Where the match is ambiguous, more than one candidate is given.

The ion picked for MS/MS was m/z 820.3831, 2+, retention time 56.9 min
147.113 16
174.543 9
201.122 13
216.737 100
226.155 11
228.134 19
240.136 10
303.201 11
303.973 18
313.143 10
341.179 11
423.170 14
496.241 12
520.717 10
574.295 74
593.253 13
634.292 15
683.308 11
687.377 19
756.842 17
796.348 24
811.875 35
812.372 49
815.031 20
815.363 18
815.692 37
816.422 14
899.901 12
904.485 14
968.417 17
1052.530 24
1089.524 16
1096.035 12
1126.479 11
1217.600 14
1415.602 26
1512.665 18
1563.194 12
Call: M[Oxidation]FQQC[Carbamidomethyl]LELPSQSR
Posterior probability: 0.90
PTMs: oxidation on M1 and carbamidomethylation on C5
Formula: C68H110N20O23S2
Monoisotopic mass: 1638.7494 Da
Cleavages seen: 5 of 12
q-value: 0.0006
Precursor neutral mass: 1638.752 Da
Residues the ladder does not order: M1-Q3, C5-L6, P9-R13
Ion assignments: y5 574.295 | prec-NH3²⁺ M+1 812.372 | prec-NH3²⁺ 811.875 | y6 687.377 | y9 1089.524 | y10 1217.600 | y7 816.422 | b3 423.170

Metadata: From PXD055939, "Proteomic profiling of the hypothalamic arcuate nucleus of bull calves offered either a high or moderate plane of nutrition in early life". Sample: Bos taurus. Experimental condition: material: hypothalamic arcuate nucleus. Proteins were cut into peptides with trypsin. Instrument: Q Exactive HF; fragmentation: HCD.